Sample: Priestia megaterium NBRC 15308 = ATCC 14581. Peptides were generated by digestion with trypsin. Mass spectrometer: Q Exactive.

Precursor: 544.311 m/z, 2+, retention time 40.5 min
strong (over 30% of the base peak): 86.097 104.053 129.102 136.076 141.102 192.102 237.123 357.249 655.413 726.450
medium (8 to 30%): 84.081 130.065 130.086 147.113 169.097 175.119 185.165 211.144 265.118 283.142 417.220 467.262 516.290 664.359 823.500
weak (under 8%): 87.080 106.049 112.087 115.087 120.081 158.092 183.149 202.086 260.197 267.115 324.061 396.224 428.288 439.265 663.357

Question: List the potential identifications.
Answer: YTPAGGLAPLK
Estimated probability: 99%

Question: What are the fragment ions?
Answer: 84.081: immonium K-NH3 | 86.097: immonium L/I | 129.102: y(1)-H2O | 130.086: y(1)-NH3 | 136.076: immonium Y | 141.102: int(PA-CO) | 147.113: y(1) | 169.097: int(PA) | 183.149: int(PL-CO) | 211.144: int(PL) | 237.123: a(2) | 260.197: y(2) | 265.118: b(2) | 283.142: int(PAGG) | 357.249: y(3) | 396.224: int(PAGGL) | 428.288: y(4) | 467.262: int(PAGGLA) | 655.413: y(7) | 726.450: y(8) | 823.500: y(9)

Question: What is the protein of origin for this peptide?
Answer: Aminotransferase (BG04_3691, A0A0B6AX63), residues 63 to 73.